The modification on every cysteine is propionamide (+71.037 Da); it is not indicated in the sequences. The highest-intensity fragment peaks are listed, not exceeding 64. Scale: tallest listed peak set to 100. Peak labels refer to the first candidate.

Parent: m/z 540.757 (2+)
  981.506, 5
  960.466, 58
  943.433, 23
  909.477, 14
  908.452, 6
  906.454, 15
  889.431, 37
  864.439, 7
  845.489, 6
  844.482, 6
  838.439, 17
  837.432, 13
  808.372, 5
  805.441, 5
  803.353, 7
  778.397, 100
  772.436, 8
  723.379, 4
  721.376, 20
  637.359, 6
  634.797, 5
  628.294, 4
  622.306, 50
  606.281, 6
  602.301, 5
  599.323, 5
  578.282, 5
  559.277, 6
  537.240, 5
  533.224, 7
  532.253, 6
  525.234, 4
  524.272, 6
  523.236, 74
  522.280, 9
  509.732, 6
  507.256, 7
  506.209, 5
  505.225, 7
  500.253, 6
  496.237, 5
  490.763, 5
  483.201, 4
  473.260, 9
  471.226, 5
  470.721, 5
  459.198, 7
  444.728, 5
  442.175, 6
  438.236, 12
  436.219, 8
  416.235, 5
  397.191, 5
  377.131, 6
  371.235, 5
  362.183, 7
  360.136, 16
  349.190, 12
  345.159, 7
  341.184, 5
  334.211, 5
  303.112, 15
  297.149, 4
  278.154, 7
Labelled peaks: 278.154: y2; 303.112: b2; 345.159: int(VCA); 349.190: y3; 360.136: b3; 377.131: int(CAM); 442.175: b4-17; 459.198: b4; 505.225: y4-18; 506.209: y4-17; 523.236: y4; 622.306: y5; 721.376: y6; 778.397: y7; 803.353: b7; 889.431: y8-17; 906.454: y8
Proposed peptide: CQGVVCAMK 99%
Elemental formula: C43H77N13O13S3
Explained intensity: 51%
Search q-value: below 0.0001
Protein: Cold shock domain-containing protein E1 (CSDE1, O75534)
Protein positions: 186-194
Organism: Homo sapiens
Residues whose order the peaks leave open: M8-K9

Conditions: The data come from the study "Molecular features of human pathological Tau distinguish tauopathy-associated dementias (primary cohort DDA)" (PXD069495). In terms of species, the sample is from Homo sapiens. Pathological Tau was isolated from post-mortem brains of people with different tauopathies (Alzheimer disease, familial AD, chronic traumatic encephalopathy, corticobasal degeneration, Pick's disease, progressive supranuclear palsy, dementia with Lewy bodies) and healthy controls to map disease-specific post-translational modifications. This subset holds data-dependent acquisition runs of sarkosyl-insoluble Tau fractions from Alzheimer disease and chronic traumatic encephalopathy cases. Digestion was done with trypsin. Data were collected on timsTOF Pro.